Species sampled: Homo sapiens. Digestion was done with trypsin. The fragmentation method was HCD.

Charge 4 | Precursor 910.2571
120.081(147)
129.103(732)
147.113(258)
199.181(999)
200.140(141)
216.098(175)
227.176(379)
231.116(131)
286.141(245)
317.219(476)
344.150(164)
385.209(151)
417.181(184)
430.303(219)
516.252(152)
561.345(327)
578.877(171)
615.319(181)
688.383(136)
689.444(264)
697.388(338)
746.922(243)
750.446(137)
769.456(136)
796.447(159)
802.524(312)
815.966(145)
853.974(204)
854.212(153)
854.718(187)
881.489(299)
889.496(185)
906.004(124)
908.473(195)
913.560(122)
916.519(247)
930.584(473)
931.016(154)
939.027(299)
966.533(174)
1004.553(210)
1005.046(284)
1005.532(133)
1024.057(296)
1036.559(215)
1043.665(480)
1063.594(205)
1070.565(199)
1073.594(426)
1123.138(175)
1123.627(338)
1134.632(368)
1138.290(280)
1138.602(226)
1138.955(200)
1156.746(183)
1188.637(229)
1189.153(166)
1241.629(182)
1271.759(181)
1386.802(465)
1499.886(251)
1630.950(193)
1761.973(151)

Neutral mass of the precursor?
Subtract 1.00728 from the m/z and multiply the result by 4: 3636.999 Da.

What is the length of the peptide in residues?
Residues: 32.

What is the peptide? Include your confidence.
LISQQKAFFAKMVVDAVMMLDDLLQLKMIGIK
Assignment confidence: confident

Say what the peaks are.
147.113 [y1] | 317.219 [y3] | 430.303 [y4] | 561.345 [y5] | 689.444 [y6] | 802.524 [y7] | 930.584 [y8] | 1043.665 [y9] | 1156.746 [y10] | 578.877 [y10++] | 1271.759 [y11] | 1386.802 [y12] | 1499.886 [y13] | 750.446 [y13++] | 1630.950 [y14] | 815.966 [y14++] | 1761.973 [y15] | 881.489 [y15++] | 931.016 [y16++] | 966.533 [y17++] | 1024.057 [y18++] | 1073.594 [y19++] | 1123.138 [y20++] | 1188.637 [y21++] | 227.176 [b2] | 769.456 [b7] | 916.519 [b8] | 1063.594 [b9] | 1134.632 [b10] | 697.388 [b12++] | 746.922 [b13++] | 796.447 [b14++] | 853.974 [b15++] | 889.496 [b16++] | 939.027 [b17++] | 1004.553 [b18++] | 1241.629 [b22++] | 129.103 [y1-H2O] | 913.560 [y8-NH3] | 688.383 [b12-H2O++] | 199.181 [a2] | 906.004 [precursor-NH3++++] | 200.140 [int KA] | 216.098 [int SQ] | 231.116 [int MV] | 286.141 [int VDA] | 385.209 [int VVDA] | 417.181 [int DAVM] | 120.081 [immonium F] | 1005.046 [b18++ iso1]

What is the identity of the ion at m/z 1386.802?
Identity of m/z 1386.802: y12 - the last 12 residues (DDLLQLKMIGIK), charge 1+.